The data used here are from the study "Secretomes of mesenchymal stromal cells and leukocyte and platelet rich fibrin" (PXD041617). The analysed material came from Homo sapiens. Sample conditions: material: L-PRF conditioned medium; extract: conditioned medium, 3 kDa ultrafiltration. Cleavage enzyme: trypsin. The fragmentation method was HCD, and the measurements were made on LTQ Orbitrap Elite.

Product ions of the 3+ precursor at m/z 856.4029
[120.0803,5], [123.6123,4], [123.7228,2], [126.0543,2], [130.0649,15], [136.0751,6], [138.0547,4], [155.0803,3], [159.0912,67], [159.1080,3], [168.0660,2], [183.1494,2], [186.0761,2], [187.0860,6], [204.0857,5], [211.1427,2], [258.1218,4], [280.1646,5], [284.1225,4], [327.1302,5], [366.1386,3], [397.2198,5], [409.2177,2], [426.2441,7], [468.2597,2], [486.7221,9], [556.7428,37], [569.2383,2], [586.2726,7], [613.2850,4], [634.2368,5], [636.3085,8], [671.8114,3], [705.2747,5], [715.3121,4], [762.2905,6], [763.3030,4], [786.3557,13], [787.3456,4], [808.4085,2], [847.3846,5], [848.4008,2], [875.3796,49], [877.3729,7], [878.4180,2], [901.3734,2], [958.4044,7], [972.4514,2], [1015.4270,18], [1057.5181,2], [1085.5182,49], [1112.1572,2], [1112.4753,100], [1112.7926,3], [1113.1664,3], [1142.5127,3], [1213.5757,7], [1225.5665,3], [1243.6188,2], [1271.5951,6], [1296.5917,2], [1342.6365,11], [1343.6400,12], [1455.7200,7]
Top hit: C[+39.9949]AGPGAHAGLPLWALPGGDAEC[+57.0215]PGPR, 65% / another sequence or form, 35%
Peak identities: 1112.48 [y11+]; 159.09 [immonium W]; 1085.52 [b12+]; 875.38 [b10+]; 556.74 [y11++]; 1015.43 [y10+]; 786.36 [y7+]; 1343.64 [b14+ isotope]; 1342.64 [b14+]; 486.72 [b11++]; 636.31 [b13++]; 426.24 [y4+]; 958.40 [y9+]; 586.27 [y5+]; 1455.72 [b15+]; 1271.60 [b13+]; 762.29 [b9+]; 397.22 [int(PLW)]; 634.24 [b7+]; 705.27 [b8+]; 327.13 [int(PGGD)]; 847.38 [a10+]; 715.31 [y6+]; 258.12 [int(WA)]; 613.29 [y12++]; 1225.57 [y12+]; 671.81 [b14++]; 155.08 [int(GP)]; 901.37 [y8+]; 1057.52 [a12+]; 1296.59 [y13+]; 183.15 [int(LP-CO)]; 409.22 [y4-NH3+]; 468.26 [int(PLWA)]; 211.14 [int(LP)]